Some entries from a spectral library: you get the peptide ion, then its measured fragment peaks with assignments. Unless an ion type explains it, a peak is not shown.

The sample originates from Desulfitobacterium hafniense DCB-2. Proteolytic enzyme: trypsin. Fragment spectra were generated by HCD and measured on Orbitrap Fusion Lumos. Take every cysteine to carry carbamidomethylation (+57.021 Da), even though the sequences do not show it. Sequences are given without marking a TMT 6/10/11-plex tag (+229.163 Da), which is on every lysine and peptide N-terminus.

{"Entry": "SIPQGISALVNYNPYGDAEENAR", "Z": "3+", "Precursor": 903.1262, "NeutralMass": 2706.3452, "peaks": [[136.0761,17,"immonium Y"],[158.0929,5,"y1-NH3"],[175.1195,16,"y1"],[214.1193,6,"internal-VN"],[226.1194,9,"internal-PQ"],[230.1709,6,"whole tag"],[246.1569,6,"y2"],[250.1195,9,"internal-NY-CO"],[272.1614,6,"internal-ISA"],[278.1145,12,"internal-NY"],[283.1411,8,"internal-PQG"],[317.2036,23,"b1"],[343.1738,6,"y3-NH3"],[360.2004,15,"y3"],[396.2257,5,"internal-IPQG"],[402.2933,15,"a2"],[412.2777,5,"b2-H2O"],[430.2884,83,"b2"],[433.1736,10,"internal-PYGD"],[489.2436,18,"y4"],[618.2867,7,"y5"],[627.4059,5,"a4"],[655.4005,51,"b4"],[689.3238,59,"y6"],[712.4222,100,"b5"],[797.5118,13,"a6"],[804.3511,9,"y7"],[825.5067,25,"b6"],[861.3728,39,"y8"],[894.5285,19,"b7-H2O"],[912.5391,23,"b7"],[955.5810,8,"a8"],[965.5656,12,"b8-H2O"],[983.5760,48,"b8"],[1024.4365,23,"y9"],[1096.6608,27,"b9"],[1103.4789,7,"y10-H2O"],[1104.4666,9,"y10-NH3"],[1121.4893,94,"y10"],[1195.7297,7,"b10"],[1218.5087,8,"y11-NH3"],[1235.5323,27,"y11"],[1309.7723,5,"b11"],[1398.5962,12,"y12"],[1512.6389,16,"y13"],[1611.7083,5,"y14"]]}
Conf.: confident

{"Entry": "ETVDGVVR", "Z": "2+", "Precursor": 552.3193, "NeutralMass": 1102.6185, "peaks": [[112.0876,2,"immonium R-NH3"],[157.1094,1,"y1-H2O"],[158.0934,11,"y1-NH3"],[173.1295,2,"internal-TV-CO"],[175.1200,52,"y1"],[201.1246,1,"internal-TV"],[230.1717,20,"whole tag"],[256.1673,2,"internal-GVV"],[257.1625,20,"y2-NH3"],[272.1259,4,"internal-VDG"],[274.1891,4,"y2"],[316.1524,2,"internal-TVD"],[331.2203,10,"a1"],[359.2155,16,"b1"],[371.1950,2,"internal-VDGV"],[373.1744,2,"internal-TVDG"],[413.2536,4,"y4-NH3"],[430.2801,100,"y4"],[432.2690,4,"a2"],[442.2535,1,"b2-H2O"],[460.2640,16,"b2"],[528.2814,3,"y5-NH3"],[531.3383,4,"a3"],[541.3224,1,"b3-H2O"],[543.3154,5,"precursor-H2O++"],[545.3081,5,"y5"],[559.3334,11,"b3"],[644.3770,5,"y6"],[656.3501,1,"b4-H2O"],[674.3608,57,"b4"],[731.3826,63,"b5"],[745.4254,18,"y7"],[802.4564,21,"a6"],[812.4407,1,"b6-H2O"],[830.4516,36,"b6"],[901.5265,1,"a7"],[929.5198,5,"b7"]]}
Conf.: confident

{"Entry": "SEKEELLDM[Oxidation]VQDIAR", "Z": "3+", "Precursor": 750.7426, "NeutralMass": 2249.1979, "peaks": [[158.0931,8,"y1-NH3"],[175.1198,40,"y1"],[229.1306,9,"y2-NH3"],[230.1713,31,"whole tag"],[246.1573,6,"y2"],[317.2041,6,"b1"],[359.2419,51,"y3"],[402.2574,4,"b3++"],[418.2525,5,"a2"],[446.2474,9,"b2"],[466.7793,13,"b4++"],[474.2695,6,"y4"],[531.3008,44,"b5++"],[587.8431,28,"b6++"],[602.3287,8,"y5"],[644.3854,16,"b7++"],[684.3709,4,"y6-NH3"],[701.3968,17,"y6"],[701.8989,65,"b8++"],[729.4108,60,"precursor-CH4SO+++"],[729.7451,100,"precursor-CH4SO+++ iso1"],[775.4197,10,"b9++"],[784.4350,43,"y7-CH4SO"],[899.4622,19,"y8-CH4SO"],[1012.5466,14,"y9-CH4SO"],[1061.5939,6,"b5"],[1125.6317,10,"y10-CH4SO"],[1254.6729,5,"y11-CH4SO"],[1255.6758,5,"y11-CH4SO iso1"],[1383.7177,4,"y12-CH4SO"]]}
Conf.: confident

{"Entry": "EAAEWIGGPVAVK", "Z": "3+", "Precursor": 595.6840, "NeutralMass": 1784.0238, "peaks": [[143.1186,1,"internal-IG-CO"],[155.0823,8,"internal-GP"],[159.0925,25,"immonium W"],[169.1344,32,"internal-PV-CO"],[171.1137,2,"internal-IG"],[197.1295,9,"internal-PV"],[212.1041,6,"internal-GGP"],[228.1355,2,"internal-IGG"],[230.1714,13,"whole tag"],[254.1513,3,"internal-GPV"],[268.1670,6,"internal-PVA"],[311.1731,2,"internal-GGPV"],[325.1888,2,"internal-IGGP"],[331.2198,2,"a1"],[359.2149,9,"b1"],[371.7572,5,"y5++"],[376.2781,47,"y1"],[402.2574,3,"a2"],[430.2527,12,"b2"],[473.2952,4,"a3"],[475.3472,51,"y2"],[501.2902,22,"b3"],[546.3845,78,"y3"],[602.3384,12,"a4"],[630.3333,100,"b4"],[645.4536,17,"y4"],[742.5067,16,"y5"],[788.4185,17,"a5"],[798.4031,3,"b5-H2O"],[799.5284,5,"y6"],[816.4135,55,"b5"],[856.5502,20,"y7"],[901.5032,2,"a6"],[911.4872,1,"b6-H2O"],[929.4981,11,"b6"],[986.5196,12,"b7"],[1015.5466,2,"a8"],[1043.5416,19,"b8"]]}
Conf.: confident

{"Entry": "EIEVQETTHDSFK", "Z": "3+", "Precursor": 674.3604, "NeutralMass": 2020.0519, "peaks": [[101.0715,4,"immonium Q"],[102.0556,4,"immonium E"],[110.0719,47,"immonium H"],[211.1203,3,"internal-TH-CO"],[228.1358,4,"internal-VQ"],[230.1717,30,"whole tag"],[239.1154,8,"internal-TH"],[243.1356,4,"internal-IE"],[253.0948,20,"internal-HD"],[258.1102,5,"internal-QE"],[331.2204,8,"a1"],[340.1277,3,"internal-HDS"],[354.1434,5,"internal-THD"],[359.2158,26,"b1"],[376.2788,27,"y1"],[422.7327,5,"y5-H2O++"],[431.7382,21,"y5++"],[444.3057,6,"a2"],[472.3009,24,"b2"],[482.2625,3,"y6++"],[523.3487,21,"y2"],[573.3495,10,"a3"],[592.3706,3,"y3-H2O"],[601.3445,100,"b3"],[610.3812,70,"y3"],[668.6940,3,"precursor-NH3+++"],[672.4185,9,"a4"],[682.4034,2,"b4-H2O"],[700.4136,56,"b4"],[706.3539,8,"b10++"],[707.3985,5,"y4-H2O"],[725.4091,68,"y4"],[800.4781,6,"a5"],[828.4731,34,"b5"],[862.4690,20,"y5"],[929.5219,5,"a6"],[957.5165,24,"b6"],[963.5174,8,"y6"],[1030.5698,2,"a7"],[1040.5542,7,"b7-H2O"],[1058.5652,9,"b7"],[1064.5657,4,"y7"],[1131.6183,2,"a8"],[1141.6024,7,"b8-H2O"],[1159.6132,5,"b8"],[1193.6090,2,"y8"]]}
Conf.: confident